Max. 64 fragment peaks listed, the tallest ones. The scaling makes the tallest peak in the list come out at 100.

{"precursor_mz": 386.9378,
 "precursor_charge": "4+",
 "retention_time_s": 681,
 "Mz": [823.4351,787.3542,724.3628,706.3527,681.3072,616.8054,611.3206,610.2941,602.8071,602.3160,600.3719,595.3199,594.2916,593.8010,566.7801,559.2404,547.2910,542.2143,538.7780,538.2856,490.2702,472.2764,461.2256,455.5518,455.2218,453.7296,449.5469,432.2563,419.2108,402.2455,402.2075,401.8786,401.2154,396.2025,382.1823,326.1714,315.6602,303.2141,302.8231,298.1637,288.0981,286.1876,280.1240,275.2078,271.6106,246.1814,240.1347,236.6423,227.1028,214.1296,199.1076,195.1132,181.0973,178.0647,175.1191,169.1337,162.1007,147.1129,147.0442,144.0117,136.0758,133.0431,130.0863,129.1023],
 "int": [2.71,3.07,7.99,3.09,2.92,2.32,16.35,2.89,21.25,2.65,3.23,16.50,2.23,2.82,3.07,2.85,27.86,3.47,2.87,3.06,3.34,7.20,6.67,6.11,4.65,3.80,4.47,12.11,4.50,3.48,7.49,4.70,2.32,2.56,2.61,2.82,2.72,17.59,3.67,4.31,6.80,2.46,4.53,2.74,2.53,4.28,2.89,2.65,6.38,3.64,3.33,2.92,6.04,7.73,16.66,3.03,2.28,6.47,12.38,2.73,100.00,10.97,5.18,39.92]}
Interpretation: YC(cam)QNRVEYEKR
Assignment confidence: very strong, 99%
Molecular formula: C65H101N21O21S; Mass error: +1.2 ppm; Intensity explained: 56%; Bonds covered: 10 of 10; Protein: SUMO-conjugating enzyme UBC9 (UBE2I, P63279); Location: 137-147; Species: Homo sapiens; Neutral mass: 1543.722 Da
Assignments: 136.0758 Y immonium; 547.2910 y8^2; 602.8071 y9-NH3^2; 303.2141 y2; 175.1191 y1; 595.3199 y4; 611.3206 y9^2; 432.2563 y3; 133.0431 C(cam) immonium; 724.3628 y5; 461.2256 y10^3; 298.1637 y4^2; 490.2702 y7^2; 706.3527 y5-H2O; 538.2856 y8-H2O^2; 538.7780 y8-NH3^2; 559.2404 int(C(cam)QNR); 823.4351 y6; 602.3160 y9-H2O^2; 286.1876 y2-NH3

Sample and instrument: organism=Homo sapiens. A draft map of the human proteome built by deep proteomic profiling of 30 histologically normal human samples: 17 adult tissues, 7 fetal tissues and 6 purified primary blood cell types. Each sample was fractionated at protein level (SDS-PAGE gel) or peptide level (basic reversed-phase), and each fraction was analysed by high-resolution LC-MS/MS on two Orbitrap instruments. Sample details: clinical group: histologically normal; time: adult; material: natural killer cells; extract: basic reversed-phase peptide fractionation; method: basic reversed-phase fractionation, LTQ Orbitrap Elite; fraction: 02. Fragmentation = HCD.